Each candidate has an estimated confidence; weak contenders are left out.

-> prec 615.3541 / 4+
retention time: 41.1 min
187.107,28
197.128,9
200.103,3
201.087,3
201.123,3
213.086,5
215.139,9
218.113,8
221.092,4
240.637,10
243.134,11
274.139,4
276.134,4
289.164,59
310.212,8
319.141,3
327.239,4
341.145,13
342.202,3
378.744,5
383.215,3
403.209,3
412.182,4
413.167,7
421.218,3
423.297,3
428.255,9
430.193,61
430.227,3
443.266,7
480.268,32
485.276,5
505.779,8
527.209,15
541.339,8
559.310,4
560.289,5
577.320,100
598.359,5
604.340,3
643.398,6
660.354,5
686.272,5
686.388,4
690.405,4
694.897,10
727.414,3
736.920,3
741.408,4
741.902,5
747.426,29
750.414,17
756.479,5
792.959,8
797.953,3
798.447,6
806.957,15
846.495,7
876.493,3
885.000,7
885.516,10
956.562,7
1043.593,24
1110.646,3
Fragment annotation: 383.215: y(3) +AHR, 480.268: y(4) +P, 240.637: y(4)²⁺, 577.320: y(5) +P, 289.164: y(5)²⁺, 690.405: y(6) +I, 747.426: y(7) +G, 846.495: y(8) +V, 243.134: b(2) +EL, 342.202: b(3) +V, 1110.646: b(10), 686.388: b(12)²⁺ +NF, 750.414: b(13)²⁺ +Q, 806.957: b(14)²⁺ +L, 885.000: b(16)²⁺ +VG, 560.289: y(5)-NH3, 604.340: b(11)-NH3²⁺, 741.408: b(13)-H2O²⁺, 741.902: b(13)-NH3²⁺, 797.953: b(14)-H2O²⁺, 798.447: b(14)-NH3²⁺, 876.493: b(16)-NH3²⁺, 215.139: a(2), 276.134: internal FQ, 319.141: internal GNF, 403.209: internal PPAH
Hits:
#1 ELVKDNKLLGNFQLVGIPPAHR: 99%
Modifications: none | Molecular formula: C112H184N32O30 | Theoretical neutral mass: 2457.3856 Da | Share of listed intensity explained: 52% | Cleavages seen: 11 of 21 | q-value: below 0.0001 | Organism: Chaetomium thermophilum | Precursor neutral mass: 2457.387 Da | Order not shown by the fragments: E1-L2, K4-G10, N11-F12, A20-R22

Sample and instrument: The sample analysed here came from Thermochaetoides thermophila. Conditions of this sample: material: purified mitochondrial complex I. Protease used: trypsin. Spectra were acquired by HCD fragmentation; the instrument was Orbitrap Fusion Lumos.